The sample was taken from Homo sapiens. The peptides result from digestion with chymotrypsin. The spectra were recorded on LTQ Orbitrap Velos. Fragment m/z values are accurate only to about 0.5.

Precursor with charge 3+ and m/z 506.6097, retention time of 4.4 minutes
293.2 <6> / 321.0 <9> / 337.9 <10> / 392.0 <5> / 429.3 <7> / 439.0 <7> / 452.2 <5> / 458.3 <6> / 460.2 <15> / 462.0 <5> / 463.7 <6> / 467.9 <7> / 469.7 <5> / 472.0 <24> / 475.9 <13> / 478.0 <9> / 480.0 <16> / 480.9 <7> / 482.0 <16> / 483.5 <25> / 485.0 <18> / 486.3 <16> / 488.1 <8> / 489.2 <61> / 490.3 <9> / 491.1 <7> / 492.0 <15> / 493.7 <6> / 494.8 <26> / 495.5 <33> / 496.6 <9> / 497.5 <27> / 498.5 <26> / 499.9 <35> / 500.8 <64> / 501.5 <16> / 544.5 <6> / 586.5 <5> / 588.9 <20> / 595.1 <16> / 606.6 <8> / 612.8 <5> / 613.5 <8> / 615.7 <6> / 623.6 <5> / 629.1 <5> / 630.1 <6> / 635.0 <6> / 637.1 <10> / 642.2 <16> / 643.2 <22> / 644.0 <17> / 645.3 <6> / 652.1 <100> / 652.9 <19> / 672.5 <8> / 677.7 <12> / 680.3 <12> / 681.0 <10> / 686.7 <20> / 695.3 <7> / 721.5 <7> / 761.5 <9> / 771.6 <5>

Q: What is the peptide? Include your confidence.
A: SQNTKRESGRKVQ - almost certain

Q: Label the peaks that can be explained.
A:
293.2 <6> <none> / 321.0 <9> <none> / 337.9 <10> <y6^2> / 392.0 <5> <none> / 429.3 <7> <none> / 439.0 <7> <none> / 452.2 <5> <none> / 458.3 <6> <none> / 460.2 <15> <none> / 462.0 <5> <none> / 463.7 <6> <none> / 467.9 <7> <none> / 469.7 <5> <none> / 472.0 <24> <none> / 475.9 <13> <none> / 478.0 <9> <none> / 480.0 <16> <none> / 480.9 <7> <none> / 482.0 <16> <none> / 483.5 <25> <none> / 485.0 <18> <none> / 486.3 <16> <none> / 488.1 <8> <none> / 489.2 <61> <none> / 490.3 <9> <none> / 491.1 <7> <none> / 492.0 <15> <none> / 493.7 <6> <none> / 494.8 <26> <b9^2> / 495.5 <33> <none> / 496.6 <9> <none> / 497.5 <27> <none> / 498.5 <26> <none> / 499.9 <35> <none> / 500.8 <64> <prec-H2O^3> / 501.5 <16> <none> / 544.5 <6> <y9^2> / 586.5 <5> <none> / 588.9 <20> <none> / 595.1 <16> <y10^2> / 606.6 <8> <none> / 612.8 <5> <none> / 613.5 <8> <none> / 615.7 <6> <none> / 623.6 <5> <none> / 629.1 <5> <none> / 630.1 <6> <none> / 635.0 <6> <none> / 637.1 <10> <b11^2> / 642.2 <16> <none> / 643.2 <22> <none> / 644.0 <17> <none> / 645.3 <6> <none> / 652.1 <100> <y11^2> / 652.9 <19> <none> / 672.5 <8> <none> / 677.7 <12> <none> / 680.3 <12> <none> / 681.0 <10> <none> / 686.7 <20> <b12^2> / 695.3 <7> <none> / 721.5 <7> <none> / 761.5 <9> <none> / 771.6 <5> <none>

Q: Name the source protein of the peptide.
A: T-complex protein 1 subunit gamma (CCT3, P49368), residues 11 to 23.

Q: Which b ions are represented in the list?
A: b9, b11 and b12.

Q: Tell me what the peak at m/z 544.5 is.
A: The peak at m/z 544.5 is assigned to y9^2, which represents the last 9 residues (KRESGRKVQ), charge 2+.

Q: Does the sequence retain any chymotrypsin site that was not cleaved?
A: No missed sites.